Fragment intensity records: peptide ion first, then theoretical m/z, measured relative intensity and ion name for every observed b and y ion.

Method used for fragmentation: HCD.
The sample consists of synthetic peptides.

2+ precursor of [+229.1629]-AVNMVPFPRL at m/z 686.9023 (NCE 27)
301.207 ... 56 "b1", 385.256 ... 22 "y3", 400.276 ... 44 "b2", 514.319 ... 11 "b3", 621.355 ... 67 "b9²⁺", 629.377 ... 89 "y5", 645.359 ... 33 "b4", 728.445 ... 33 "y6",
744.428 ... 100 "b5", 859.486 ... 11 "y7", 973.529 ... 33 "y8", 988.549 ... 44 "b7", 1072.597 ... 33 "y9"

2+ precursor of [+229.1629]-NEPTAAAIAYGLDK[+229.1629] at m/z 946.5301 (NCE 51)
344.213 ... 100 "b1", 376.276 ... 42 "y1", 473.256 ... 64 "b2", 491.303 ... 6 "y2", 570.308 ... 9 "b3", 604.387 ... 2 "y3", 661.408 ... 4 "y4", 671.356 ... 16 "b4",
742.393 ... 21 "b5", 813.430 ... 15 "b6", 824.472 ... 2 "y5", 884.468 ... 8 "b7", 895.509 ... 2 "y6"

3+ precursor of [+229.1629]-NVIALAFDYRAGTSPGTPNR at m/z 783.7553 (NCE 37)
175.119 ... 11 "y1", 321.172 ... 2 "y6²⁺", 344.213 ... 13 "b1", 386.215 ... 5 "y3", 443.282 ... 19 "b2", 487.262 ... 1 "y4", 556.366 ... 15 "b3", 627.403 ... 20 "b4",
638.823 ... 100 "y12²⁺", 641.337 ... 8 "y6", 696.896 ... 3 "b10²⁺", 728.369 ... 4 "y7", 740.487 ... 13 "b5", 805.390 ... 2 "y15²⁺", 811.524 ... 10 "b6", 829.416 ... 2 "y8",
854.965 ... 3 "b14²⁺", 861.932 ... 3 "y16²⁺", 886.438 ... 6 "y9", 897.450 ... 4 "y17²⁺", 932.002 ... 2 "b16²⁺", 953.992 ... 4 "y18²⁺", 957.475 ... 9 "y10", 982.526 ... 4 "b17²⁺",
1003.526 ... 3 "y19²⁺", 1073.619 ... 17 "b8", 1088.073 ... 2 "b19²⁺"

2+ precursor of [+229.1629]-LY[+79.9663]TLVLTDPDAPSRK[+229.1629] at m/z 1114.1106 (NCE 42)
343.254 ... 33 "b1", 376.276 ... 42 "y1", 500.293 ... 4 "y7²⁺", 532.377 ... 3 "y2", 586.284 ... 24 "b2", 687.332 ... 25 "b3", 716.462 ... 13 "y4", 787.499 ... 100 "y5",
800.416 ... 35 "b4", 899.484 ... 25 "b5", 999.578 ... 85 "y7", 1012.568 ... 6 "b6", 1113.616 ... 3 "b7", 1114.605 ... 7 "y8", 1228.643 ... 6 "b8", 1328.737 ... 4 "y10"

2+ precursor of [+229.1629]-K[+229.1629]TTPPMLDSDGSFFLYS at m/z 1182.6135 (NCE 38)
269.113 ... 14 "y2", 587.428 ... 42 "b1", 671.894 ... 100 "b8²⁺", 688.476 ... 35 "b2", 715.410 ... 20 "b9²⁺", 772.923 ... 67 "b10²⁺", 789.523 ... 93 "b3", 801.434 ... 60 "b11²⁺",
844.950 ... 53 "b12²⁺", 918.484 ... 7 "b13²⁺", 992.018 ... 3 "b14²⁺", 1114.669 ... 14 "b6", 1227.754 ... 8 "b7", 1342.781 ... 12 "b8", 1544.839 ... 2 "b10"

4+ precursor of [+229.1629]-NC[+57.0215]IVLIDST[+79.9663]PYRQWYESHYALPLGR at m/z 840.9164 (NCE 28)
175.119 ... 5 "y1", 442.277 ... 39 "y4", 463.764 ... 22 "y8²⁺", 504.244 ... 6 "b2", 507.280 ... 34 "y9²⁺", 555.361 ... 16 "y5", 571.801 ... 5 "y10²⁺", 592.637 ... 5 "y14³⁺",
617.328 ... 10 "b3", 626.398 ... 64 "y6", 679.343 ... 100 "y16³⁺", 716.396 ... 19 "b4", 768.691 ... 23 "y18³⁺", 789.462 ... 60 "y7", 810.402 ... 8 "y13²⁺", 829.480 ... 17 "b5",
858.068 ... 28 "b18³⁺", 871.431 ... 7 "b12²⁺", 912.422 ... 27 "b19³⁺", 926.521 ... 9 "y8", 935.460 ... 11 "b13²⁺", 973.796 ... 28 "b21³⁺", 1018.510 ... 11 "y16²⁺", 1028.500 ... 10 "b14²⁺",
1057.591 ... 25 "b7", 1174.553 ... 19 "b16²⁺", 1210.047 ... 11 "y19²⁺", 1218.069 ... 14 "b17²⁺"

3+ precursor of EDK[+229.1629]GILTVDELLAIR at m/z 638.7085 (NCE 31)
175.119 ... 53 "y1", 288.203 ... 7 "y2", 359.240 ... 27 "y3", 386.724 ... 13 "b5²⁺", 472.324 ... 33 "y4", 571.843 ... 7 "y10²⁺", 585.408 ... 27 "y5", 602.335 ... 13 "b3",
659.356 ... 47 "b4", 714.451 ... 33 "y6", 772.440 ... 47 "b5", 829.478 ... 100 "y7", 885.524 ... 20 "b6", 928.546 ... 40 "y8", 1029.594 ... 60 "y9", 1142.678 ... 33 "y10"